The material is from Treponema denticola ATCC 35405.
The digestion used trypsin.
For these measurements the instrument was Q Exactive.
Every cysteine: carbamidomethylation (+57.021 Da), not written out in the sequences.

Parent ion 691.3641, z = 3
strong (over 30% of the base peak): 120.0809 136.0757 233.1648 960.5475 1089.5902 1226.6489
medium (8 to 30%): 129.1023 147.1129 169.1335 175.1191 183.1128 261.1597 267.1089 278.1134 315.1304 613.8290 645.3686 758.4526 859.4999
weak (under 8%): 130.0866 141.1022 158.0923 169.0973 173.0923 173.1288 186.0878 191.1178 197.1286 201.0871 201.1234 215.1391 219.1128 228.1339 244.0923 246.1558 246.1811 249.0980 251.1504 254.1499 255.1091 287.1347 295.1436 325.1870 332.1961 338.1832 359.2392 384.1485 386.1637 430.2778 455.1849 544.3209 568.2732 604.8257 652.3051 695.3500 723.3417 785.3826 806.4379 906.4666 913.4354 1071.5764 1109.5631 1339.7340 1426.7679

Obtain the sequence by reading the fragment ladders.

The precursor is at m/z 691.3641, its charge is 3+, and its neutral mass is 2071.070 Da.

The y ladder begins at 19.018 (water plus a proton) and is read from the C-terminus:
y1 175.1191: +156.1013 = R
y2 246.1558: +71.0367 = A
y3 359.2392: +113.0834 = L/I
y4 430.2778: +71.0386 = A
y5 544.3209: +114.0431 = N
y6 645.3686: +101.0477 = T
y7 758.4526: +113.0840 = L/I
y8 859.4999: +101.0473 = T
y9 960.5475: +101.0476 = T
y10 1089.5902: +129.0427 = E
y11 1226.6489: +137.0587 = H
y12 1339.7340: +113.0851 = L/I
y13 1426.7679: +87.0339 = S
The whole peptide (MH+) lies 645.31 above the last y ion, matching an open gap

Reading the b ions from the N-terminus, with a proton (1.007) as the start:
b2 261.1597: +260.1524 = a gap that may be F + L/I (this step gives no order)
b3 332.1961: +71.0364 = A

Given the precursor mass, the b ion at 332.1961 and the y ion at 1426.7679 break bonds that are 314.12 apart: a gap that may be Q + W (this step gives no order)

These singly charged ions give only part of the sequence: (260.1524 Da)A(314.12 Da)SLHETTLTNALAR. L = Leu or Ile.

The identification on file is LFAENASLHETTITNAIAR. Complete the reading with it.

Gap 260.1524 -> LF (260.152)
Gap 314.12 -> ENA (314.123)
Peptide mass: 2071.070 Da (calculated).

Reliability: 99%
Fragment assignments: imm. F at 120.0809, y(1)-NH3 at 158.0923, internal AE-CO at 173.0923, internal SL-CO at 173.1288, y(1) at 175.1191, internal SL-H2O at 183.1128, internal NA at 186.0878, internal FA-CO at 191.1178, internal TI-H2O at 197.1286, internal AE at 201.0871, internal SL at 201.1234, internal TI at 215.1391, internal FA at 219.1128, a(2) at 233.1648, internal EN at 244.0923, y(2) at 246.1558, internal HE-H2O at 249.0980, internal LH at 251.1504, b(2) at 261.1597, internal HE at 267.1089, internal TNA at 287.1347, internal AEN at 315.1304, b(3) at 332.1961, internal SLH at 338.1832, y(3) at 359.2392, y(4) at 430.2778, y(5) at 544.3209, y(11)-H2O++ at 604.8257, y(11)++ at 613.8290, y(6) at 645.3686, y(7) at 758.4526, y(8) at 859.4999, y(17)++ at 906.4666, y(9) at 960.5475, y(10)-H2O at 1071.5764, y(10) at 1089.5902, y(11) at 1226.6489, y(12) at 1339.7340, y(13) at 1426.7679